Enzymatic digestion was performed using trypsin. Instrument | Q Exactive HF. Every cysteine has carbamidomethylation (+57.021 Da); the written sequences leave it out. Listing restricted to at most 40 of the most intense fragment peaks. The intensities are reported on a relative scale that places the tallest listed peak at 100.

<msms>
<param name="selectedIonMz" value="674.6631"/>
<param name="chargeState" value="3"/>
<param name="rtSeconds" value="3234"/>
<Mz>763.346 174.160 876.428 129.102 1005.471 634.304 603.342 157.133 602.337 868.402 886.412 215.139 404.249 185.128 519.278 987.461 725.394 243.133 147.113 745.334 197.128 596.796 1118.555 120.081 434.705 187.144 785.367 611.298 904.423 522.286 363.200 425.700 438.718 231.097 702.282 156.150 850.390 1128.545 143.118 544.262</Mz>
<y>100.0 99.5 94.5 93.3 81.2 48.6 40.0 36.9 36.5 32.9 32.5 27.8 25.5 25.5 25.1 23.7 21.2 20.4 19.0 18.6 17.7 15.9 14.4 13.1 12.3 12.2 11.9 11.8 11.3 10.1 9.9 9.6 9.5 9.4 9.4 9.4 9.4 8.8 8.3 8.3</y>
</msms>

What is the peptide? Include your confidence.
ALTEETGTTIEIEDDGTVK
Reliability: 0.99

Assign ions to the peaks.
y1 at 147.113 | y4 at 404.249 | y5 at 519.278 | y6 at 634.304 | y7 at 763.346 | y8 at 876.428 | y8++ at 438.718 | y9 at 1005.471 | y10 at 1118.555 | b2 at 185.128 | b5 at 544.262 | b9 at 904.423 | y1-H2O at 129.102 | y7-H2O at 745.334 | y9-H2O at 987.461 | b8-H2O at 785.367 | b9-H2O at 886.412 | b11-H2O at 1128.545 | a2 at 157.133 | internal-LT-CO at 187.144 | internal-LT-H2O at 197.128 | internal-LT at 215.139 | internal-TE at 231.097 | internal-IE at 243.133

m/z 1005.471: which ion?
Peak m/z 1005.471 -> y9: the last 9 residues (EIEDDGTVK), charge 1+.

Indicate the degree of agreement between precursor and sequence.
With a calculated m/z of 674.6636, the error comes to -0.7 ppm.

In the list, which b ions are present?
b2, b5 and b9.

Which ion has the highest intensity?
That peak, m/z 763.346, is y7: the last 7 residues (EDDGTVK), charge 1+.